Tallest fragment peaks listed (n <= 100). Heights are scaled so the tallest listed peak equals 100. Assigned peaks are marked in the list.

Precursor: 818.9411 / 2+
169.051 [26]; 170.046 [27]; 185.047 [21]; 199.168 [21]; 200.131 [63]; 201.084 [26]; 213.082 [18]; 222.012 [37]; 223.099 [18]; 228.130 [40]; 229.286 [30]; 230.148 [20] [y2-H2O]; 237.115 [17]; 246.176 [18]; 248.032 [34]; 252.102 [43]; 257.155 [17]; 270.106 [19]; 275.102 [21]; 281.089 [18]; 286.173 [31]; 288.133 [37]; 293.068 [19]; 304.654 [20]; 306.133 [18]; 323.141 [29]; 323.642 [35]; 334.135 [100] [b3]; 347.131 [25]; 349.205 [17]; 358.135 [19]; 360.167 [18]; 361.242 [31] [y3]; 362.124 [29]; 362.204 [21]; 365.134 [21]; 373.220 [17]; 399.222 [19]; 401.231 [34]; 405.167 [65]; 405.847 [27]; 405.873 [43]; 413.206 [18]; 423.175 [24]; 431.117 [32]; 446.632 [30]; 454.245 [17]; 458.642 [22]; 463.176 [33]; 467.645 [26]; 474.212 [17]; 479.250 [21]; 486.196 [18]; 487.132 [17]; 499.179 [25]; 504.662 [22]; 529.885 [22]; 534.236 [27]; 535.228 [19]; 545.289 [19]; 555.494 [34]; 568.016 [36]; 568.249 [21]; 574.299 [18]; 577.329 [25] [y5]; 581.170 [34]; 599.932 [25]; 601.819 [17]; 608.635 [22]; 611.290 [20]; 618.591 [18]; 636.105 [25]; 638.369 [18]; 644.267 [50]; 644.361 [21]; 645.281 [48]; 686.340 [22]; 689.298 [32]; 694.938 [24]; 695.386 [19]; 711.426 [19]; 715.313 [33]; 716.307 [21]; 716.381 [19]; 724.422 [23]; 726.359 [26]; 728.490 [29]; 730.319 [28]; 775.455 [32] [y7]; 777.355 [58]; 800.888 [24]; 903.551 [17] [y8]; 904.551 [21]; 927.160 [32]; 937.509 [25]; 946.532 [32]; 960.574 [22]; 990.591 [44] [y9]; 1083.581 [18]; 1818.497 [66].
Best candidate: ADFAEISKVVTDLTK - 90%
Modified residues: none
Elemental formula: C73H121N17O25
Calculated mass: 1635.8720 Da
Matched intensity: 10%
Bonds covered: 6 of 14
Neutral mass: 1635.868 Da
Residues the ladder does not order: A1-F3, A4-I6, T11-D12, L13-K15

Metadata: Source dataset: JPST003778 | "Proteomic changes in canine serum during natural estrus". Conditions of this sample: organism: Canis lupus familiaris; material: serum. Digestion was done with trypsin.